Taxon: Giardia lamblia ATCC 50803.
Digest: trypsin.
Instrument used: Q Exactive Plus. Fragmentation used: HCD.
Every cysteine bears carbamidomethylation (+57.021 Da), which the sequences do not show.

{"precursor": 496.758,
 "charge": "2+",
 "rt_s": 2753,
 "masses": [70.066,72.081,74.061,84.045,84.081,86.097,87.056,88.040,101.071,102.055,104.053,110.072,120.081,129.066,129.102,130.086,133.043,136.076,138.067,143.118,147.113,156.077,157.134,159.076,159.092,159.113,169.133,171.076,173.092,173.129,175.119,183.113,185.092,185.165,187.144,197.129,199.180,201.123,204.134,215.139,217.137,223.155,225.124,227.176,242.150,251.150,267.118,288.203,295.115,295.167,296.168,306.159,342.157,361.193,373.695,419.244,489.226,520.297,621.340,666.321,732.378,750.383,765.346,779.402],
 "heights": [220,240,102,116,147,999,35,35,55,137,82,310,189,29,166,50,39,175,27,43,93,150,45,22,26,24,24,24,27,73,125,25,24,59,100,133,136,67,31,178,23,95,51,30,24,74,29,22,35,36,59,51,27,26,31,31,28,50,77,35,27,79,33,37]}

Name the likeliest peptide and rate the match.
EIETTLMR
Est. probability: 0.99

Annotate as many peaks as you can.
74.061 is imm T, 84.045 is imm E-H2O, 86.097 is imm L/I, 102.055 is a1, 104.053 is imm M, 175.119 is y1, 215.139 is a2, 225.124 is b2-H2O, 306.159 is y2, 419.244 is y3, 520.297 is y4, 621.340 is y5, 732.378 is y6-H2O, 750.383 is y6

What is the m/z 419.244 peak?
m/z 419.244 is assigned as y3, that is, the last 3 residues (LMR), charge 1+.

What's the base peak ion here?
Assignment for m/z 86.097: imm L/I, i.e. the immonium ion of leucine or isoleucine.